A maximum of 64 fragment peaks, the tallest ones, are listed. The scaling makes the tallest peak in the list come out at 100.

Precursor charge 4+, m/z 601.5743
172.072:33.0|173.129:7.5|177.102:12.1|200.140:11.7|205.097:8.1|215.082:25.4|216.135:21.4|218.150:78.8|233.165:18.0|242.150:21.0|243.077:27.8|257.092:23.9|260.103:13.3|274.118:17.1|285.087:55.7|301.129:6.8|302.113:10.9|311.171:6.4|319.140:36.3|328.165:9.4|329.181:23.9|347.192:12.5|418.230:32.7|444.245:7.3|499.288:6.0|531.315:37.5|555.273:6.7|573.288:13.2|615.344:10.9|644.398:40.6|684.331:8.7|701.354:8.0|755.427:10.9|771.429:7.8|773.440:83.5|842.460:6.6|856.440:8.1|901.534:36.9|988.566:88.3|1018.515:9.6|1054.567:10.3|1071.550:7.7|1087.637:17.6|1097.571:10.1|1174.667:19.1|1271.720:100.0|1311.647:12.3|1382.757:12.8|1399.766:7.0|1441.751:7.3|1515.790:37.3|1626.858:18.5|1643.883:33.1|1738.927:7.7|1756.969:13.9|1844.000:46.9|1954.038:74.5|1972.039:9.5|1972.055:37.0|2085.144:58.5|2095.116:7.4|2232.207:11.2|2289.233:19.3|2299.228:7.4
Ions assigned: nothing assigned
Candidate: no reliable match

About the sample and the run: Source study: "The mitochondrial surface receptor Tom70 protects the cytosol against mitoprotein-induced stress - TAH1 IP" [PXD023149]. Taxonomy: Saccharomyces cerevisiae. Conditions of this sample: material: cell lysate; extract: GFP-Trap immunoprecipitate. Digestion of the proteins employed trypsin. Source instrument: Q Exactive HF. Where isotope peaks gave a fragment's charge, it was converted to its singly charged m/z.